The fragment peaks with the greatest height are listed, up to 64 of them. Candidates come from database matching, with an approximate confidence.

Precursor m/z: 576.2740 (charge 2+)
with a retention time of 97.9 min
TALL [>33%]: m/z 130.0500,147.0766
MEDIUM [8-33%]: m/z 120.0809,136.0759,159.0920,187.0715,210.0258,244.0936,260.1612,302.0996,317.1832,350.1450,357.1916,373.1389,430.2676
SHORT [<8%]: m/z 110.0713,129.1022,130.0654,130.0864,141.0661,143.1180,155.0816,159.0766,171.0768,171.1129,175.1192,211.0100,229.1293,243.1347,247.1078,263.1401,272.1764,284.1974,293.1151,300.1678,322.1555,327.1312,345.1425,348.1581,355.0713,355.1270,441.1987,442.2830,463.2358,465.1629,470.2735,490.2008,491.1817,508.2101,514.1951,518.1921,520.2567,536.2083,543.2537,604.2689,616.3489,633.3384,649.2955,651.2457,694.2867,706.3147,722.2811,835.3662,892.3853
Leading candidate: ADGEYWLGLQ - 99%
Chemical formula: C53H74N12O17
Mass error: +3.4 ppm
Share of listed intensity explained: 68%
Backbone bonds with an ion: 8 of 9
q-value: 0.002
Protein match: Microfibril-associated glycoprotein 4 (MFAP4, P55083)
Protein positions: 106-115
Peptide ends: one end was not made by the enzyme
Peaks accounted for:
m/z 147.0766: y1
m/z 130.0500: y1-NH3
m/z 136.0759: imm(Y)
m/z 260.1612: y2
m/z 430.2676: y4
m/z 187.0715: b2
m/z 317.1832: y3
m/z 357.1916: internal WLG
m/z 159.0920: imm(W)
m/z 244.0936: b3
m/z 302.0996: internal DGE
m/z 373.1389: b4
m/z 143.1180: internal LG-CO
m/z 722.2811: b6
m/z 159.0766: a2
m/z 171.1129: internal LG
m/z 892.3853: b8
m/z 616.3489: y5
m/z 355.1270: b4-H2O
m/z 465.1629: internal DGEY
m/z 463.2358: internal YWL
m/z 345.1425: a4
m/z 284.1974: internal LGL
m/z 293.1151: internal EY
m/z 835.3662: b7
m/z 243.1347: y2-NH3
m/z 694.2867: a6
m/z 520.2567: internal YWLG
m/z 518.1921: b5-H2O

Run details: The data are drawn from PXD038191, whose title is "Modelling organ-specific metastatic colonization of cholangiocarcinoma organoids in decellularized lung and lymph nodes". The sample derives from Homo sapiens. Proteolysis: trypsin. The mass spectrometer used was Orbitrap Fusion Lumos, with HCD as the fragmentation method.